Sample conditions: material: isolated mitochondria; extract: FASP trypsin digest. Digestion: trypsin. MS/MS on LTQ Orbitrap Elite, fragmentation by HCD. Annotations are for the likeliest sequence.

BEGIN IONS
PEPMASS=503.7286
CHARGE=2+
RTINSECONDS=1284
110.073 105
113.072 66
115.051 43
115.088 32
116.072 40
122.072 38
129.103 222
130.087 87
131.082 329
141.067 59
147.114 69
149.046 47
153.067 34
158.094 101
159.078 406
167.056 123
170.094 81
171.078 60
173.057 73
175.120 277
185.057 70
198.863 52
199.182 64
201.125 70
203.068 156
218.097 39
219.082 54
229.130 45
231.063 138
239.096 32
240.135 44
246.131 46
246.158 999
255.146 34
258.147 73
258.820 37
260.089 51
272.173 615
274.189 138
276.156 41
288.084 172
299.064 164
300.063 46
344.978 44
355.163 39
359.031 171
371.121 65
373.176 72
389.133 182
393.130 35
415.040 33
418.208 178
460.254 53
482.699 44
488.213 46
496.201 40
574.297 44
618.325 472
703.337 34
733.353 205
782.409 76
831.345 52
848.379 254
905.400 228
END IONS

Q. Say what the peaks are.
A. y_1 = 175.120; y_2 = 246.158; y_4 = 418.208; y_6 = 618.325; y_7 = 733.353; y_8 = 848.379; y_9 = 905.400; b_2 = 159.078; b_4 = 389.133; y_1-NH3 = 158.094; y_2-NH3 = 229.130; y_5-NH3 = 488.213; b_2-H2O = 141.067; b_4-H2O = 371.121; a_2 = 131.082; int(GN[Deamidated]) = 173.057; int(IS) = 201.125; int(N[Deamidated]D-CO) = 203.068; int(N[Deamidated]D) = 231.063; int(ISG-H2O) = 240.135; int(ISG) = 258.147; int(SGD) = 260.089; int(GN[Deamidated]D) = 288.084; int(DISG) = 373.176

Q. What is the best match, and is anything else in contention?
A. TGN[Deamidated]DISGDAR, probability 0.99

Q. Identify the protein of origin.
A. Hsp70 chaperone Ssb (SSB1, Q5A397), residues 252 to 261.

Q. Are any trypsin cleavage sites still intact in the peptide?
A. It has none.

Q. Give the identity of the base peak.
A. Peak m/z 246.158 -> y_2: the last 2 residues (AR), charge 1+.